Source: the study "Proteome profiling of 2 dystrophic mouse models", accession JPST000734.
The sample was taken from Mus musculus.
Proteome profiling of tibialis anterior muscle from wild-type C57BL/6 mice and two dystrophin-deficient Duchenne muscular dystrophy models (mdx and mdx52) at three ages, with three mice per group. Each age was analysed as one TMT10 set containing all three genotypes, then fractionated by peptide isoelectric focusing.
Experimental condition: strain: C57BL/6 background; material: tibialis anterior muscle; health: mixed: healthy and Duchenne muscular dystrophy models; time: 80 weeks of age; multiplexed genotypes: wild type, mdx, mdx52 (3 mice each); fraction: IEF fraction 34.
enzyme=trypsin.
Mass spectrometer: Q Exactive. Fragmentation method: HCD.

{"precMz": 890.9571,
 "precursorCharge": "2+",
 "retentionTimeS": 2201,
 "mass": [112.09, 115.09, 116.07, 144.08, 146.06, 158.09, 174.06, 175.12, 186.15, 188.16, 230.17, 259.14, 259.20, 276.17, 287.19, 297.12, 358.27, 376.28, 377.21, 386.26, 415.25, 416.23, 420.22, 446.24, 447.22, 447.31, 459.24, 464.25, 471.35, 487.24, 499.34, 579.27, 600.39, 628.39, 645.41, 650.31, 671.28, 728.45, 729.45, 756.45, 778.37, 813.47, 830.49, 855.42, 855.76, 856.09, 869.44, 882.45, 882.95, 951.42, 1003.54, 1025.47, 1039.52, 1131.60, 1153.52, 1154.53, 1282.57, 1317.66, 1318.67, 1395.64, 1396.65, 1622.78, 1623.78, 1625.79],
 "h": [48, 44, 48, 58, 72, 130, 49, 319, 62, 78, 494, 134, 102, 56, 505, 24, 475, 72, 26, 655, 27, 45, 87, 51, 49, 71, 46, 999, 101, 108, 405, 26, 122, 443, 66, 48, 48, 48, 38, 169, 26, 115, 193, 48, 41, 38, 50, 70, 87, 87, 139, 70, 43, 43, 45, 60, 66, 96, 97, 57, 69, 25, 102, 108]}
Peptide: [TMT6plex]-GVLEQGW[Trp->Kynurenin]QADSTTR [0.90]
Mods: a TMT 6/10/11-plex tag on the N-terminus and oxidation to kynurenine on W7 | Calculated mass: 1779.8954 Da | Error: +2.4 ppm | Intensity explained: 79% | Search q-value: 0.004 | Source protein: COP9 signalosome complex subunit 8 (Cops8, Q8VBV7) | Measured neutral mass: 1779.900 Da | Residues the ladder does not order: none
Peak identities:
y1+: 175.12
y2+: 276.17
y3+: 377.21
y4+: 464.25
y5+: 579.27
y6+: 650.31
y7+: 778.37
y9+: 1025.47
y10+: 1153.52
y11+: 1282.57
y12+: 1395.64
b1+: 287.19
b2+: 386.26
b3+: 499.34
b4+: 628.39
b5+: 756.45
b6+: 813.47
b7+: 1003.54
b8+: 1131.60
b10+: 1317.66
y1-NH3+: 158.09
y2-NH3+: 259.14
y4-H2O+: 446.24
y4-NH3+: 447.22
y8-NH3+: 951.42
a1+: 259.20
a2+: 358.27
a3+: 471.35
a4+: 600.39
a5+: 728.45
precursor-NH3++: 882.45
R-NH3 immonium: 112.09
tag ion: 230.17
precursor-NH3++ iso1: 882.95
y10+ iso1: 1154.53
b10+ iso1: 1318.67
y12+ iso1: 1396.65